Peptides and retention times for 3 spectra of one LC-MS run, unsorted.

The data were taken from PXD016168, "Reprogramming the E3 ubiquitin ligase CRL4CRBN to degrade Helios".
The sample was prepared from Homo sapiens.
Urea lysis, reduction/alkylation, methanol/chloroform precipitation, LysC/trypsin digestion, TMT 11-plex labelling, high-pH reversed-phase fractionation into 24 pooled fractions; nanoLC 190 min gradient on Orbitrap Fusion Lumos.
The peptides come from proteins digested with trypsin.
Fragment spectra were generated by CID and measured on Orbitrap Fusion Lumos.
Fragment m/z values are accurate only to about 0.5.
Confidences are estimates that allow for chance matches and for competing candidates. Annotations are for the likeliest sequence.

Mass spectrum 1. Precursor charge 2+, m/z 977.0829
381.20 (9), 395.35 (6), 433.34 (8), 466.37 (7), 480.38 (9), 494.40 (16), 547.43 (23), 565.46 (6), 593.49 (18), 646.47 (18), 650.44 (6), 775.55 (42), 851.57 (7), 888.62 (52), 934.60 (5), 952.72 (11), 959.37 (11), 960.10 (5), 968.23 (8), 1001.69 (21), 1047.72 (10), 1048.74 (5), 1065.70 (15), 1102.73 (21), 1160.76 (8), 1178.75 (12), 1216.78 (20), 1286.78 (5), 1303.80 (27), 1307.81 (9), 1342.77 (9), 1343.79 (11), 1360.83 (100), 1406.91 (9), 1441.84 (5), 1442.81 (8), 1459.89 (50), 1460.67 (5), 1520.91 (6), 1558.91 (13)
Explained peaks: 433.34 = y2, 547.43 = y3, 646.47 = y4, 775.55 = y5, 888.62 = y6, 1001.69 = y7, 1102.73 = y8, 1216.78 = y9, 1303.80 = y10, 1360.83 = y11, 1459.89 = y12, 1558.91 = y13, 395.35 = b4, 494.40 = b5, 593.49 = b6, 650.44 = b7, 851.57 = b9, 952.72 = b10, 1065.70 = b11, 1178.75 = b12, 1307.81 = b13, 1406.91 = b14, 1520.91 = b15, 1286.78 = y10-NH3, 1342.77 = y11-H2O, 1343.79 = y11-NH3, 1441.84 = y12-H2O, 1442.81 = y12-NH3, 934.60 = b10-H2O, 1047.72 = b11-H2O, 1160.76 = b12-H2O, 466.37 = a5, 565.46 = a6, 968.23 = prec-H2O++
Candidates:
* LPLAVVGSNTIIEVNGK[TMT6plex]	almost certain
tR = 154.8 min

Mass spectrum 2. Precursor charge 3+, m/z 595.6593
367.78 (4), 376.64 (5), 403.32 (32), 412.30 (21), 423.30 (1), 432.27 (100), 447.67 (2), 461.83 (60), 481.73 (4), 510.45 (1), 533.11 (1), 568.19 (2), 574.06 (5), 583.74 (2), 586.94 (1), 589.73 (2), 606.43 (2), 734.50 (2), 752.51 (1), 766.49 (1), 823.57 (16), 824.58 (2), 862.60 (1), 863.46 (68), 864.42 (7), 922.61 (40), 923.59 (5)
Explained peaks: 863.46 = y5, 432.27 = y5++, 481.73 = y6++, 752.51 = b6, 823.57 = b7, 412.30 = b7++, 922.61 = b8, 461.83 = b8++, 367.78 = b6-H2O++, 403.32 = b7-H2O++, 589.73 = prec-H2O+++, 824.58 = b7 isotope, 864.42 = y5 isotope, 923.59 = b8 isotope
Candidates:
* [TMT6plex]-PAGPVTAVPC[Carbamidomethyl]DDK[TMT6plex]	almost certain
tR = 63.0 min

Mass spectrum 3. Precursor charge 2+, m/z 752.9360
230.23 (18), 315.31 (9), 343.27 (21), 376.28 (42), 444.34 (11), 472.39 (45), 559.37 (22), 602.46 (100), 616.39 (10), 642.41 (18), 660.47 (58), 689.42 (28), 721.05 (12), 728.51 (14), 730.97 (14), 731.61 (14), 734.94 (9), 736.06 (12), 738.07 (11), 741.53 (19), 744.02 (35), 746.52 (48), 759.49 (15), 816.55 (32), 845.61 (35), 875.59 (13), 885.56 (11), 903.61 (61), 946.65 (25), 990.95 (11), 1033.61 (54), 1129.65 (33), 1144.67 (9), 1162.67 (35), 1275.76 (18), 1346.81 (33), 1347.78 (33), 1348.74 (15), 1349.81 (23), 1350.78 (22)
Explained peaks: 376.28 = y1, 602.46 = y3, 689.42 = y4, 746.52 = y5, 845.61 = y6, 946.65 = y7, 1033.61 = y8, 1162.67 = y9, 343.27 = b1, 472.39 = b2, 559.37 = b3, 660.47 = b4, 759.49 = b5, 816.55 = b6, 903.61 = b7, 1129.65 = b9, 728.51 = y5-H2O, 1144.67 = y9-H2O, 642.41 = b4-H2O, 741.53 = b5-H2O, 885.56 = b7-H2O, 315.31 = a1, 444.34 = a2, 875.59 = a7, 744.02 = prec-H2O++
Candidates:
* [TMT6plex]-LESTVGSPEK[TMT6plex]	almost certain
tR = 51.6 min